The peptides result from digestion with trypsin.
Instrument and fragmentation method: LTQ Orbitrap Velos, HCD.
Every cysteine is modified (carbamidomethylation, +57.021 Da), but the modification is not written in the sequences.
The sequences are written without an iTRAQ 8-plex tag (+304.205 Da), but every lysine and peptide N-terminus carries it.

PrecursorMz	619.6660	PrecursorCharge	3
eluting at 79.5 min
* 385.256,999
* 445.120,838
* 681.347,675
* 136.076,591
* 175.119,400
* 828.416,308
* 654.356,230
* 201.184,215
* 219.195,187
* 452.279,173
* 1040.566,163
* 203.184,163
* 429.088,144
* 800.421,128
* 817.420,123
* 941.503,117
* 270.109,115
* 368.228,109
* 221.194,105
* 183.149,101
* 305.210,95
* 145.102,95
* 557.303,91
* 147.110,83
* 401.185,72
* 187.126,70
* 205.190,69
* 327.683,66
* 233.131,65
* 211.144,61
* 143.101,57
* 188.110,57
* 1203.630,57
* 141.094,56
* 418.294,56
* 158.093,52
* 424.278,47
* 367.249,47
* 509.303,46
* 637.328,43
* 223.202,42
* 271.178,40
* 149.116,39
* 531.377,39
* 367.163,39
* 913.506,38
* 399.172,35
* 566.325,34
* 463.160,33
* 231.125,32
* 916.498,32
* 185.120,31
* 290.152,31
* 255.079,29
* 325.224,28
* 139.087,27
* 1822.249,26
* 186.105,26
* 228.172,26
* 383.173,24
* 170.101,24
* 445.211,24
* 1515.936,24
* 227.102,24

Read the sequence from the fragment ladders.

A precursor at m/z 619.6660 with charge 3+ means a neutral mass of 1855.976 Da.

y fragments, read from the C-terminus, starting with one water and one proton (19.018):
y1 175.119: +156.101 = R
y3 385.256: +210.137 = possibly L/I + P
y5 557.303: +172.047 = possibly D + G
y6 654.356: +97.053 = P
y7 817.420: +163.064 = Y
y8 916.498: +99.078 = V
End of the y ladder to MH+: 940.49 = a gap, left open

b ladder (N-terminus first), start = proton (1.007):
b1 452.279: +451.272 = F with the terminal +304.21
b2 509.303: +57.024 = G
b3 566.325: +57.022 = G
b4 681.347: +115.022 = D
b5 828.416: +147.069 = F
b6 941.503: +113.087 = L/I
b7 1040.566: +99.063 = V
b8 1203.630: +163.064 = Y

Putting the steps together: FGGDFLVYP{172.047}{210.137}R. This is not a full sequence. L is written for L/I.

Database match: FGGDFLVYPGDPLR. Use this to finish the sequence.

172.047 Da is GD, whose residues add up to 172.048.
210.137 Da is PL, whose residues add up to 210.137.
Peptide mass: 1855.978 Da (calculated).

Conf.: 99%
Fragment ions:
- y3, 385.256
- b4, 681.347
- imm. Y, 136.076
- y1, 175.119
- b5, 828.416
- y6, 654.356
- b1, 452.279
- b7, 1040.566
- a5, 800.421
- y7, 817.420
- b6, 941.503
- internal PGD, 270.109
- y3-NH3, 368.228
- internal PL-CO, 183.149
- cleaved tag, 305.210
- y5, 557.303
- y6 2+, 327.683
- internal PL, 211.144
- b8, 1203.630
- y1-NH3, 158.093
- y3-H2O, 367.249
- b2, 509.303
- y6-NH3, 637.328
- y2-NH3, 271.178
- internal PGDP, 367.163
- a6, 913.506
- b3, 566.325
- y8, 916.498